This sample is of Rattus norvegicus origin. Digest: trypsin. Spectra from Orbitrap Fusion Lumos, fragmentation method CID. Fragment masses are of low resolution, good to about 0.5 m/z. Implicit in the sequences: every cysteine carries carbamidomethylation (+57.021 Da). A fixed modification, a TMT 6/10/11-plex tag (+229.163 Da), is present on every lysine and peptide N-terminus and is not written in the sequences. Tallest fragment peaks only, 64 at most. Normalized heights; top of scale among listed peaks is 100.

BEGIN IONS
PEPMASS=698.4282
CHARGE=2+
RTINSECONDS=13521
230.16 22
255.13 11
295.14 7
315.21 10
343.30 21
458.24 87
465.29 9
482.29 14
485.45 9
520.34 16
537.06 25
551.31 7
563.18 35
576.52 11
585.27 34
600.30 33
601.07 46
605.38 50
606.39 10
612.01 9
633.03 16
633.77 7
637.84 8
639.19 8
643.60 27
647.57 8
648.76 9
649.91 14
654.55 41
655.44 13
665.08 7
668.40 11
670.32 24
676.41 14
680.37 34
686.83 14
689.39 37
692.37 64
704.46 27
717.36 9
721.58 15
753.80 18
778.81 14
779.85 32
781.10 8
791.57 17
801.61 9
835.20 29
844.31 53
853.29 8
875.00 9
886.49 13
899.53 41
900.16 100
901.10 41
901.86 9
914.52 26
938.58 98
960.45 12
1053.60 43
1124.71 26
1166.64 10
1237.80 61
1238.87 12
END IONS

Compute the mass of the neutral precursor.
Multiplying (m/z − 1.00728) by 2 gives a neutral mass of 1394.842 Da.

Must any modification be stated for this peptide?
Negative.

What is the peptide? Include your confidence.
IDFVPIPLPR
Confidence: very high

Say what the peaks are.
[(482.29, "y4"), (692.37, "y6 +PI"), (791.57, "y7 +V"), (938.58, "y8 +F"), (1053.60, "y9 +D"), (343.30, "b1 +I"), (458.24, "b2 +D"), (605.38, "b3 +F"), (704.46, "b4 +V"), (801.61, "b5 +P"), (914.52, "b6 +I"), (1124.71, "b8 +PL"), (255.13, "y2-NH3"), (465.29, "y4-NH3"), (315.21, "a1"), (676.41, "a4"), (689.39, "precursor-H2O^2"), (606.39, "b3 isotope")]

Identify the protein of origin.
Cytochrome P450 2C70 (Cyp2c70, P19225), residues 358 to 367 (shared; other genes: 1).

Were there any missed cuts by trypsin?
No site was missed.

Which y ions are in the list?
y4, y6, y7, y8 and y9.